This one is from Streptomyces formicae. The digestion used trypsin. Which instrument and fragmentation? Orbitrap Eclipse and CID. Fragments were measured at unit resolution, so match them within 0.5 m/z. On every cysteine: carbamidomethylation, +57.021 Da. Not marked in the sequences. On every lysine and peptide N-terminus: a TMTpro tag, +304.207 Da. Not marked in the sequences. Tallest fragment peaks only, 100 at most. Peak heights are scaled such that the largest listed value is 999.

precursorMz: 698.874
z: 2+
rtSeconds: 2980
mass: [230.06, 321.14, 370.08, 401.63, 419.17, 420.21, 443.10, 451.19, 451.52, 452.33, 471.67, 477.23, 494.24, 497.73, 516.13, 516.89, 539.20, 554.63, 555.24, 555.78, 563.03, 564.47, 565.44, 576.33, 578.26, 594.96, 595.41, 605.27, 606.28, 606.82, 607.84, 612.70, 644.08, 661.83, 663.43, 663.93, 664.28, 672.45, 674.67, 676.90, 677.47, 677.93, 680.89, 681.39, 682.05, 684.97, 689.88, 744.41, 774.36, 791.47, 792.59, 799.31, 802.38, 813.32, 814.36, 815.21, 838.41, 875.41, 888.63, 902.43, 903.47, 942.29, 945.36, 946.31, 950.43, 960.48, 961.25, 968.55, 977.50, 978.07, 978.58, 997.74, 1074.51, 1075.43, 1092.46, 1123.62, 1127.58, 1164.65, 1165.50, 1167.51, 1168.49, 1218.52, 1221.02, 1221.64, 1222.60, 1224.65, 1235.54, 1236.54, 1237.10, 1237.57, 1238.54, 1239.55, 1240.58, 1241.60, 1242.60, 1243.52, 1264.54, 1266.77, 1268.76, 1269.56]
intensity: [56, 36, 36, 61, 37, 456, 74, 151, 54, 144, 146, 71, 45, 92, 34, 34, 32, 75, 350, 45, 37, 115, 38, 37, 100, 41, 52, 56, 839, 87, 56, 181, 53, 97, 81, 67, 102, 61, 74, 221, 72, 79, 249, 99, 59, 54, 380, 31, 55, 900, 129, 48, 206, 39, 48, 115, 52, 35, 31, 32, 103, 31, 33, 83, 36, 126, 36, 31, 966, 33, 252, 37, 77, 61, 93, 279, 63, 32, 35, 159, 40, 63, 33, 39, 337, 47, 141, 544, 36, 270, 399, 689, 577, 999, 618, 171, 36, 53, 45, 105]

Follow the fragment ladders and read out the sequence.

At charge 2+, a precursor m/z of 698.874 gives a neutral mass of 1395.733 Da.

The y series goes from the C-terminus, and its starting value is water plus a proton (19.018):
y ion 494.24: +475.22 = an unresolved gap
y ion 791.47: +297.23 = maybe C(+57.02) + H; order not shown
y ion 977.50: +186.03 = maybe W, or A + D, or E + G, or S + V; order not shown
Last y ion to MH+: 419.24 = D with the terminal +304.21

Start at 1.007 (a proton) and follow the b series from the N-terminus:
b1 420.21: +419.20 = D with the terminal +304.21
b ion 606.28: +186.07 = maybe W, or A + D, or E + G, or S + V; order not shown
b ion 802.38: +196.10 = maybe P + V; order not shown
b ion 903.47: +101.09 = T
b ion 960.48: +57.01 = G
b ion 1123.62: +163.14 = Y
b ion 1222.60: +98.98 = V
Going from the last b ion to the whole peptide (MH+ minus water): 156.13 = R

The steps fix D[gap 186.07][gap 196.10]TGYVR, where a mass stands for residues that they leave open.

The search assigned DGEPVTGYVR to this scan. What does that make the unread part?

186.07: GE, 186.064 by calculation
196.10: PV, 196.121 by calculation
Whole peptide: calculated 1395.732 Da, measured 1395.733.

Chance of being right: 99%
Annotated peaks:
- y3-18, 419.17
- b1, 420.21
- y4, 494.24
- a3, 578.26
- b3, 606.28
- p-18(2+), 689.88
- y7, 791.47
- y7 M+1, 792.59
- b5, 802.38
- a6, 875.41
- y8-18, 902.43
- b6, 903.47
- b7, 960.48
- y9, 977.50
- b8, 1123.62
- b9, 1222.60